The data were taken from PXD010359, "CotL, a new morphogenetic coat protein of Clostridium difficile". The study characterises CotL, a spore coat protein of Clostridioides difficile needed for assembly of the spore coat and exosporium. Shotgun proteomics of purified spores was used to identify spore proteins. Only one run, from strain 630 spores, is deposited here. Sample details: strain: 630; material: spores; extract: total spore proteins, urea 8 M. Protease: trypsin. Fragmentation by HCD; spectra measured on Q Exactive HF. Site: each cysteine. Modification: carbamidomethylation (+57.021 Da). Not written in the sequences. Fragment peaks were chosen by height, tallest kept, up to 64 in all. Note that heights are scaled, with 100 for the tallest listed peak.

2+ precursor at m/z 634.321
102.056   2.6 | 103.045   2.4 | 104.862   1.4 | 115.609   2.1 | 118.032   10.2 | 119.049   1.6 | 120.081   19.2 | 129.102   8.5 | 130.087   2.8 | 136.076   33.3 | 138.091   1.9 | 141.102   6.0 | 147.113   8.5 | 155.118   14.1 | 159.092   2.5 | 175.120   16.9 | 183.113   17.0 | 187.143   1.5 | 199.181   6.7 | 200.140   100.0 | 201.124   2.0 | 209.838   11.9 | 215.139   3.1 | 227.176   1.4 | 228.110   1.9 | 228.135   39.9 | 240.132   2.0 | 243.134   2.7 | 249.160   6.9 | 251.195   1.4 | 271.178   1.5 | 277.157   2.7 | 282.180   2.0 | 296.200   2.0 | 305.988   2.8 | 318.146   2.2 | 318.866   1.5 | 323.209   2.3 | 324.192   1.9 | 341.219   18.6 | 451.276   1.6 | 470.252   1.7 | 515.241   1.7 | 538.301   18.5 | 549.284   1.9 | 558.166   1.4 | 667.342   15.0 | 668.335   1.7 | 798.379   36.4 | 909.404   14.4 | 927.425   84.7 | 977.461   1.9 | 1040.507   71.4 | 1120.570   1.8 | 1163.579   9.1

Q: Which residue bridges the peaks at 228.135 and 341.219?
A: Measured gap 113.084 versus residue mass 113.084: a match to leucine or isoleucine (L/I).

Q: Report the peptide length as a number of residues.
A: Length: 10 residues.

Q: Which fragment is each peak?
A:
102.056  E immonium
136.076  Y immonium
175.120  y1
199.181  int. LI-28
200.140  a2
215.139  int. IE-28
227.176  int. LI
228.135  b2
243.134  int. IE
249.160  int. YL-28
271.178  y2-17
277.157  int. YL
323.209  b3-18
324.192  b3-17
341.219  b3
538.301  y4
667.342  y5
798.379  y6
909.404  y7-18
927.425  y7
1040.507  y8

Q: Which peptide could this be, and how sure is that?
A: NLIEMESYLR
Posterior probability: 99%

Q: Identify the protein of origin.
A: ABC-type transport system, ATP-binding protein (CD630_01700, Q18CQ9), residues 93 to 102.